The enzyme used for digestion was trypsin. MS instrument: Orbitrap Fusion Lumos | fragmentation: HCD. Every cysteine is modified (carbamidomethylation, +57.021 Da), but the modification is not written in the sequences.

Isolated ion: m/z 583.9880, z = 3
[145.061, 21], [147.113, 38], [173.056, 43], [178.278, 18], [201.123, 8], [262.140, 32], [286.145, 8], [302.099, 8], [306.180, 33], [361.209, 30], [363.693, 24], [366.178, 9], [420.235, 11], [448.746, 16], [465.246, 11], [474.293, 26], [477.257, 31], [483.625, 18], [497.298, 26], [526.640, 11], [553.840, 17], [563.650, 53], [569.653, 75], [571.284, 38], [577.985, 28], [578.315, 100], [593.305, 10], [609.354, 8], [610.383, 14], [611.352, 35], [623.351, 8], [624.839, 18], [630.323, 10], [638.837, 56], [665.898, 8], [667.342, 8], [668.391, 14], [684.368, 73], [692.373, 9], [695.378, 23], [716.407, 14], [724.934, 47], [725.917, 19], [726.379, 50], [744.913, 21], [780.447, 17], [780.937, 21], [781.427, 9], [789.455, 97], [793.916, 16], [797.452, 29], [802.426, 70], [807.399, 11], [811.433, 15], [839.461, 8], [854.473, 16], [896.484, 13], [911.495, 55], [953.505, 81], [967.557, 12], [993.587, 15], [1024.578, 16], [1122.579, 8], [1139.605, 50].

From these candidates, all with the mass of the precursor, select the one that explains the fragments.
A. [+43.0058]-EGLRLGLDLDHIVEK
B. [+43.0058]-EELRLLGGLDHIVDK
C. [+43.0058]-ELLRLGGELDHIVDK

Answer: B
The matched b and y ions number 4 for A, 31 for B and 20 for C.

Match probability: 90%
Identified fragments: a1 (145.061); y1 (147.113); b1 (173.056); y2 (262.140); b4²⁺ (286.145); b2 (302.099); y5²⁺ (306.180); y3 (361.209); y6²⁺ (363.693); int. LDH (366.178); y7²⁺ (420.235); y8²⁺ (448.746); int. DHIV (465.246); y4 (474.293); y9²⁺ (477.257); y13³⁺ (483.625); y14³⁺ (526.640); b4 (571.284); prec-H2O³⁺ (577.985); prec-NH3³⁺ (578.315); y5 (611.352); b11-NH3²⁺ (630.323); b11²⁺ (638.837); b5-NH3 (667.342); y12²⁺ (668.391); b5 (684.368); b12²⁺ (695.378); y13²⁺ (724.934); y6 (726.379); b13²⁺ (744.913); y14-H2O²⁺ (780.447); y14-NH3²⁺ (780.937); y14²⁺ (789.455); b14-NH3²⁺ (793.916); b6 (797.452); b14²⁺ (802.426); y7 (839.461); b7 (854.473); y8 (896.484); b8 (911.495); y9 (953.505); b9 (1024.578); b10-NH3 (1122.579); b10 (1139.605)